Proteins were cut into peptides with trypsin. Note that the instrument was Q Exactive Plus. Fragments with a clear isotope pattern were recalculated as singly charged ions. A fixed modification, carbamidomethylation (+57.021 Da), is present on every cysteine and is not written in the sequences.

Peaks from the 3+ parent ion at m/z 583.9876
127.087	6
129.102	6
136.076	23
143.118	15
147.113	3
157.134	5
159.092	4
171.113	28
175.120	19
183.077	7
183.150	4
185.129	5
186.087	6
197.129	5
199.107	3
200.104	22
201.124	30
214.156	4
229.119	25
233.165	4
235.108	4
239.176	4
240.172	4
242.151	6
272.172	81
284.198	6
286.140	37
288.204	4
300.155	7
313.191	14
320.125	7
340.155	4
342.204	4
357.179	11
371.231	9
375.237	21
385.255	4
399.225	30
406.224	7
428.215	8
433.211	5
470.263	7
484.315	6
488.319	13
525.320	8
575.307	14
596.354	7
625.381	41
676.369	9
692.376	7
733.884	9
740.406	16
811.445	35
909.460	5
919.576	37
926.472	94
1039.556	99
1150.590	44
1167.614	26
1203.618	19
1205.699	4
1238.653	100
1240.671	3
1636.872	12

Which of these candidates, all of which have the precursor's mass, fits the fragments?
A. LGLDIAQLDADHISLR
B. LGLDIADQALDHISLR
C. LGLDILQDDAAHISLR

Answer A: LGLDIAQLDADHISLR. Totals of matched b and y ions: 19 for A, 15 for B and 13 for C.

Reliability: 0.99
Matched peaks:
175.120	y1
288.204	y2
375.237	y3
488.319	y4
625.381	y5
313.191	y5 2+
740.406	y6
811.445	y7
406.224	y7 2+
926.472	y8
1039.556	y9
1167.614	y10
1238.653	y11
676.369	y12 2+
733.884	y13 2+
1636.872	y15
171.113	b2
284.198	b3
399.225	b4
1150.590	y10-NH3
575.307	y10-H2O 2+
143.118	a2
371.231	a4
157.134	int(IA-CO)
185.129	int(IA)
200.104	int(AQ)
201.124	int(IS)
214.156	int(QL-CO)
229.119	int(LD)
242.151	int(QL)
286.140	int(GLD)
300.155	int(DIA)
342.204	int(LDI)
357.179	int(QLD)
428.215	int(DIAQ)